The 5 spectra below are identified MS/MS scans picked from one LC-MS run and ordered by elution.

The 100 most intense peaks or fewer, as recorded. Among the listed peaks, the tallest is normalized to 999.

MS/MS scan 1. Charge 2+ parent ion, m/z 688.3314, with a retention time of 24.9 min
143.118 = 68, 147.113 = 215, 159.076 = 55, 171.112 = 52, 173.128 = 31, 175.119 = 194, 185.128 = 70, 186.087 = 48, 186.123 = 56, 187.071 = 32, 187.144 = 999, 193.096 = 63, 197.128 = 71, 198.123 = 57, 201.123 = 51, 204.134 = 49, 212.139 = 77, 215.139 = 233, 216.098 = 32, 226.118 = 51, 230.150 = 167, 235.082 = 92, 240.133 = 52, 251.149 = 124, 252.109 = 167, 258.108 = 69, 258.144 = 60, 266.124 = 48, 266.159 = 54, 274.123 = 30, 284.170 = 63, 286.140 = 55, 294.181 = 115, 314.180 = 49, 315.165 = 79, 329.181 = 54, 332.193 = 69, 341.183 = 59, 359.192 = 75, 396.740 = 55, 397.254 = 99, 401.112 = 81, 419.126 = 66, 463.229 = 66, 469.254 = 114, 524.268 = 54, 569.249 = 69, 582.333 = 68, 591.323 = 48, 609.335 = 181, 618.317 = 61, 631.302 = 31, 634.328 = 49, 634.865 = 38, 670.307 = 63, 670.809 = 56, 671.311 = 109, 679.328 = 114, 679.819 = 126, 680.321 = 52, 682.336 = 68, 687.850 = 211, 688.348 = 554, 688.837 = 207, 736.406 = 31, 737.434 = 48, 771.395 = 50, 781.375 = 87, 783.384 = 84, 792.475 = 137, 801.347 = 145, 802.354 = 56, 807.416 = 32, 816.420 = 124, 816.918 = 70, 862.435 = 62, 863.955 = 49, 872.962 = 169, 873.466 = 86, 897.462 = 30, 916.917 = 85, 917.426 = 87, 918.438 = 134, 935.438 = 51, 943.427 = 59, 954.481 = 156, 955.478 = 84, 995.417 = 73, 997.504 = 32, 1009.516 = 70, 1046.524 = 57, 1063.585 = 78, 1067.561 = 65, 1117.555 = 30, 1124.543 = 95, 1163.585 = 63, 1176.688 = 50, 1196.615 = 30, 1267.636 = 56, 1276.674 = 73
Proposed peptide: NHDTGEVVTEFK
ID confidence: probable, 90%
Precursor error: +4.9 ppm
Annotation:
| m/z | ion |
|---|---|
| 147.113 | y1 |
| 235.082 | b2-NH3 |
| 252.109 | b2 |
| 294.181 | y2 |
| 524.268 | y4 |
| 631.302 | y11 2+ |
| 679.328 | prec-H2O 2+ |
| 679.819 | prec-NH3 2+ |
| 680.321 | prec-NH3 2+ M+1 |
| 1009.516 | y9 |
| 1124.543 | y10 |

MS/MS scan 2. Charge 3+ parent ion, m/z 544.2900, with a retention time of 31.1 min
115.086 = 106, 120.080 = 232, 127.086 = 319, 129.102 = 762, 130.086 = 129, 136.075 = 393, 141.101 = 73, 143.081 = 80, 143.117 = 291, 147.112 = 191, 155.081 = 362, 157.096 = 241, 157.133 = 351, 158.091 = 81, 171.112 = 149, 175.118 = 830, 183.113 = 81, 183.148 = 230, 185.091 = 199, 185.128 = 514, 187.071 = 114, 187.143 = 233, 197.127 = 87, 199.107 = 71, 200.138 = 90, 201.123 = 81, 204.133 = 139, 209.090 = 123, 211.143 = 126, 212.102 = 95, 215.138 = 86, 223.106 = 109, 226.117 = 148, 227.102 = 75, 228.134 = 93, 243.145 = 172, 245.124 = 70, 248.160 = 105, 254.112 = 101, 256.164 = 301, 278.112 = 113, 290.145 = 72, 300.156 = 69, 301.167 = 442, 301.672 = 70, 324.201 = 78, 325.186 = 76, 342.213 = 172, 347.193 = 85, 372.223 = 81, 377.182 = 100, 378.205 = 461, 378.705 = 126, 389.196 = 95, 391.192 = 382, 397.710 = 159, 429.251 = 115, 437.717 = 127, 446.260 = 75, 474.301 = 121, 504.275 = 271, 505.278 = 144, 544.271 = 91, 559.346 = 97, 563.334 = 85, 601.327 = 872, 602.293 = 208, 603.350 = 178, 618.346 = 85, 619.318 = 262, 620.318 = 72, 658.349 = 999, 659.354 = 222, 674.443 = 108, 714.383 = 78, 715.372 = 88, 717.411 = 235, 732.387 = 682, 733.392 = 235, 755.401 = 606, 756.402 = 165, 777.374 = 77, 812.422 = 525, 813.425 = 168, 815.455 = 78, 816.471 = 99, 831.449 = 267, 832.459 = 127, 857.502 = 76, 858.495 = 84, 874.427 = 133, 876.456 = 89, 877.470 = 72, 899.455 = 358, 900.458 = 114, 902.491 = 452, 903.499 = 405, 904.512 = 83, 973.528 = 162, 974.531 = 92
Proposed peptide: NKVYNLSGPGPITDR
ID confidence: secure, 99%
Precursor error: +0.4 ppm
Annotation:
| m/z | ion |
|---|---|
| 127.086 | GP-CO internal |
| 136.075 | immonium Y |
| 155.081 | GP internal |
| 158.091 | y1-NH3 |
| 175.118 | y1 |
| 183.113 | LS-H2O internal |
| 183.148 | PI-CO internal |
| 187.143 | IT-CO internal |
| 197.127 | IT-H2O internal |
| 200.138 | NL-CO internal |
| 201.123 | LS internal |
| 211.143 | PI internal |
| 212.102 | GPG internal |
| 215.138 | IT internal |
| 226.117 | b2-NH3 |
| 228.134 | NL internal |
| 243.145 | b2 |
| 278.112 | YN internal |
| 290.145 | y2 |
| 301.167 | y5 2+ |
| 301.672 | y5 2+ M+1 |
| 324.201 | b3-H2O |
| 325.186 | b3-NH3 |
| 342.213 | b3 |
| 377.182 | VYN internal |
| 378.205 | y7 2+ |
| 378.705 | y7 2+ M+1 |
| 391.192 | y3 |
| 397.710 | y8-H2O 2+ |
| 504.275 | y4 |
| 505.278 | KVYN internal |
| 601.327 | y5 |
| 602.293 | b5-NH3 |
| 619.318 | b5 |
| 620.318 | b5 M+1 |
| 658.349 | y6 |
| 659.354 | y6 M+1 |
| 715.372 | b6-NH3 |
| 755.401 | y7 |
| 756.402 | y7 M+1 |
| 812.422 | y8 |
| 813.425 | y8 M+1 |
| 876.456 | b8 |
| 899.455 | y9 |
| 900.458 | y9 M+1 |
Probably co-isolated: LAAVEETVVR [z=2] - b2 185.128, b3 256.164, y4 474.301, y6 732.387, y7 831.449, y8 902.491, y9 973.528

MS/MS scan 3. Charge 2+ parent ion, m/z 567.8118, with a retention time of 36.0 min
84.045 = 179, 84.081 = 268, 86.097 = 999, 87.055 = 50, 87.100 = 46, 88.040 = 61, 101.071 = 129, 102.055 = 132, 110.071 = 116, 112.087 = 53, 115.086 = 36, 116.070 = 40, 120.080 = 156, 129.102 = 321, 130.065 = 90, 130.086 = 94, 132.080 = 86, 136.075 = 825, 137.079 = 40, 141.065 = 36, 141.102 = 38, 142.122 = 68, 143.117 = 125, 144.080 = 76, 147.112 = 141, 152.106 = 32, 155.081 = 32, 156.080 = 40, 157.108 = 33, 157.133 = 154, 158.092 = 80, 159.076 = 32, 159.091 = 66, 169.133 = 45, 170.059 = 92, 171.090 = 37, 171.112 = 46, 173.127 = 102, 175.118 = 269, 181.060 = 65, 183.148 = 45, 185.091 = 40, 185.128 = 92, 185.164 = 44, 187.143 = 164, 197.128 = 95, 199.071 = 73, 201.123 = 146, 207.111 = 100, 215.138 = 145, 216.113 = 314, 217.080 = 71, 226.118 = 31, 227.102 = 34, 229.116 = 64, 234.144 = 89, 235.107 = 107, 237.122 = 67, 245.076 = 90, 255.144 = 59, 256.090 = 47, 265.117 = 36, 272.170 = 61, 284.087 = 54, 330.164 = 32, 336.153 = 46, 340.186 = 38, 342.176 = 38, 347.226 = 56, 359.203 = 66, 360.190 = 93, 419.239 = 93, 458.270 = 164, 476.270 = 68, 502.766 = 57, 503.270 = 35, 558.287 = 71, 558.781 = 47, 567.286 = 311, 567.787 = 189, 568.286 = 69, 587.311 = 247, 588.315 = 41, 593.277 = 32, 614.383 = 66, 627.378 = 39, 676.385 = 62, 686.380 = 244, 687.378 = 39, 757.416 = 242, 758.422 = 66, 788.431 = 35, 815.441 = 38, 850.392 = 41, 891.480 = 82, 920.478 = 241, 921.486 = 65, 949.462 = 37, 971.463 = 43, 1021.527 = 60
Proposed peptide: LTYAVEVSPR
ID confidence: secure, 99%
Precursor error: +0.9 ppm
Annotation:
| m/z | ion |
|---|---|
| 84.045 | immonium E-H2O |
| 86.097 | immonium L/I |
| 87.100 | immonium L/I M+1 |
| 102.055 | immonium E |
| 112.087 | immonium R-NH3 |
| 136.075 | immonium Y |
| 137.079 | immonium Y M+1 |
| 143.117 | AV-CO internal |
| 157.108 | y1-H2O |
| 158.092 | y1-NH3 |
| 171.112 | AV internal |
| 175.118 | y1 |
| 185.091 | SP internal |
| 187.143 | a2 |
| 197.128 | b2-H2O |
| 201.123 | VE-CO internal |
| 207.111 | YA-CO internal |
| 215.138 | b2 |
| 229.116 | VE internal |
| 235.107 | YA internal |
| 237.122 | TY-CO internal |
| 255.144 | y2-NH3 |
| 265.117 | TY internal |
| 272.170 | y2 |
| 336.153 | TYA internal |
| 342.176 | y3-NH3 |
| 359.203 | y3 |
| 360.190 | b3-H2O |
| 458.270 | y4 |
| 587.311 | y5 |
| 588.315 | y5 M+1 |
| 686.380 | y6 |
| 687.378 | y6 M+1 |
| 757.416 | y7 |
| 758.422 | y7 M+1 |
| 920.478 | y8 |
| 921.486 | y8 M+1 |
| 1021.527 | y9 |

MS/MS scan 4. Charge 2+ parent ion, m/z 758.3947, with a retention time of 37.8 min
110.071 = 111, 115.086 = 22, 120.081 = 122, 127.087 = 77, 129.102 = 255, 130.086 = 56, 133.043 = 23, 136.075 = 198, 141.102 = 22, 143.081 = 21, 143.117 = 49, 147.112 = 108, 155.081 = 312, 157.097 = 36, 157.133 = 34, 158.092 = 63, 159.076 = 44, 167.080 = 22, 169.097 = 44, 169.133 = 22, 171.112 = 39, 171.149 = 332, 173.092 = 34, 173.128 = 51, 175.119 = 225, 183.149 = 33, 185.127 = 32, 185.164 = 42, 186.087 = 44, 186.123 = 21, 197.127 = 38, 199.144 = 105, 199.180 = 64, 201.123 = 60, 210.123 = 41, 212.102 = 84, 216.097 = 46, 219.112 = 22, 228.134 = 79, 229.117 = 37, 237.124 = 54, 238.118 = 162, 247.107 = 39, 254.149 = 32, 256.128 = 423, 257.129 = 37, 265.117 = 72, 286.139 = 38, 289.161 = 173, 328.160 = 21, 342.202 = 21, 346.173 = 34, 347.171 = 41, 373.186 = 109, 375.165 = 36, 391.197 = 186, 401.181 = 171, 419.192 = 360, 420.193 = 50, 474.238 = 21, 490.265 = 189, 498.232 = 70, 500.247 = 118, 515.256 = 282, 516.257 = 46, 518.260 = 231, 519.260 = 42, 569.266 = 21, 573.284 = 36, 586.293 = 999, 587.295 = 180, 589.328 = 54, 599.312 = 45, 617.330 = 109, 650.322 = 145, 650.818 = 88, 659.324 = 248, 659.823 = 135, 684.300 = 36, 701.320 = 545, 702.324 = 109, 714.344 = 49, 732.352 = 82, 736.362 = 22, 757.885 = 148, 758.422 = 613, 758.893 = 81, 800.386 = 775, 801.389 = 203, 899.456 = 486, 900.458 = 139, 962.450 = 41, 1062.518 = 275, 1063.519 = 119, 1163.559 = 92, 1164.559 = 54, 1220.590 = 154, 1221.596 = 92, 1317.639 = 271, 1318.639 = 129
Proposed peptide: VVPGTYVVDAPENR
ID confidence: secure, 99%
Precursor error: +1.3 ppm
Annotation:
| m/z | ion |
|---|---|
| 127.087 | PG-CO internal |
| 136.075 | immonium Y |
| 141.102 | AP-CO internal |
| 155.081 | PG internal |
| 158.092 | y1-NH3 |
| 159.076 | GT internal |
| 169.097 | AP internal |
| 169.133 | VP-CO internal |
| 171.149 | a2 |
| 175.119 | y1 |
| 197.127 | VP internal |
| 199.144 | b2 |
| 237.124 | TY-CO internal |
| 238.118 | PGT-H2O internal |
| 247.107 | TY-H2O internal |
| 254.149 | VPG internal |
| 256.128 | PGT internal |
| 257.129 | PGT internal M+1 |
| 265.117 | TY internal |
| 286.139 | VDA internal |
| 289.161 | y2 |
| 401.181 | y3-NH3 |
| 419.192 | PGTY internal |
| 420.193 | PGTY internal M+1 |
| 498.232 | y4-NH3 |
| 515.256 | y4 |
| 516.257 | y4 M+1 |
| 518.260 | PGTYV internal |
| 519.260 | PGTYV internal M+1 |
| 569.266 | y5-NH3 |
| 573.284 | y10-H2O 2+ |
| 586.293 | y5 |
| 587.295 | y5 M+1 |
| 599.312 | b6-H2O |
| 617.330 | b6 |
| 650.322 | y12-H2O 2+ |
| 650.818 | y12-H2O 2+ M+1 |
| 659.324 | y12 2+ |
| 659.823 | y12 2+ M+1 |
| 701.320 | y6 |
| 702.324 | y6 M+1 |
| 800.386 | y7 |
| 801.389 | y7 M+1 |
| 899.456 | y8 |
| 900.458 | y8 M+1 |
| 1062.518 | y9 |
| 1063.519 | y9 M+1 |
| 1163.559 | y10 |
| 1164.559 | y10 M+1 |
| 1220.590 | y11 |
| 1221.596 | y11 M+1 |
| 1317.639 | y12 |
| 1318.639 | y12 M+1 |

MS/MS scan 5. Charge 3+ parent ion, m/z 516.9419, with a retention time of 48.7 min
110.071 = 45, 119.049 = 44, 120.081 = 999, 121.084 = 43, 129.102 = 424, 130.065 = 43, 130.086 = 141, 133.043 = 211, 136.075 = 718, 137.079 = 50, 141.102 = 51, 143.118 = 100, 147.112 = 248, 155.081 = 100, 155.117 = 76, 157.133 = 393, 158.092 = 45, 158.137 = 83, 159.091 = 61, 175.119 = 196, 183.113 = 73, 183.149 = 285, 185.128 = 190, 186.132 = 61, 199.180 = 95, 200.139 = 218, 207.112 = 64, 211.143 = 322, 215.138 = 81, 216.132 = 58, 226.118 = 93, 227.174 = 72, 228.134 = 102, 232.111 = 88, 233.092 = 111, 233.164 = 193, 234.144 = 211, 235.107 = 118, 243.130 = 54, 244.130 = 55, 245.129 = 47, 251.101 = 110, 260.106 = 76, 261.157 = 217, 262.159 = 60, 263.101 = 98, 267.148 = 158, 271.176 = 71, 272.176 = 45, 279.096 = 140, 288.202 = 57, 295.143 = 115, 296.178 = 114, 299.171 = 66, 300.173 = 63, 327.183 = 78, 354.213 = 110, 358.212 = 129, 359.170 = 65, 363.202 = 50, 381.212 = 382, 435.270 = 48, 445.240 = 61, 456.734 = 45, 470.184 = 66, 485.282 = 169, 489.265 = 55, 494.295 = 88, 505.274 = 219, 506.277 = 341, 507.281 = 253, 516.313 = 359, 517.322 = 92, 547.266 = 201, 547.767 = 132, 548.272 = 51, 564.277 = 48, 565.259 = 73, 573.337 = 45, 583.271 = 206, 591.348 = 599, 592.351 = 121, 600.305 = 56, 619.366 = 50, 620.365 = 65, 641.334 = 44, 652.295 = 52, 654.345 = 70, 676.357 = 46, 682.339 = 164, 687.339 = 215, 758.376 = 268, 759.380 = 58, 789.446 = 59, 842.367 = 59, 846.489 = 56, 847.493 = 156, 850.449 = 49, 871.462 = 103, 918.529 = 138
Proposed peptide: QDDKIVC(cam)VPIFSK
ID confidence: secure, 99%
Precursor error: +1.4 ppm
Annotation:
| m/z | ion |
|---|---|
| 120.081 | immonium F |
| 121.084 | immonium F M+1 |
| 129.102 | y1-H2O |
| 130.086 | y1-NH3 |
| 133.043 | immonium C(cam) |
| 147.112 | y1 |
| 216.132 | y2-H2O |
| 234.144 | y2 |
| 235.107 | b4-H2O 2+ |
| 296.178 | y5 2+ |
| 358.212 | PIF internal |
| 363.202 | y3-H2O |
| 381.212 | y3 |
| 445.240 | PIFS internal |
| 470.184 | b4-NH3 |
| 494.295 | y4 |
| 573.337 | y5-H2O |
| 583.271 | b5-NH3 |
| 591.348 | y5 |
| 592.351 | y5 M+1 |
| 682.339 | b6-NH3 |
| 842.367 | b7-NH3 |
| 850.449 | y7 |

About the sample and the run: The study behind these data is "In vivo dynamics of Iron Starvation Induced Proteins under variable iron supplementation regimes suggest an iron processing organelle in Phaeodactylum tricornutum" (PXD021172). The specimen is from Phaeodactylum tricornutum. Sample conditions: material: cells. Protein cleavage by trypsin. Measured on Q Exactive Plus.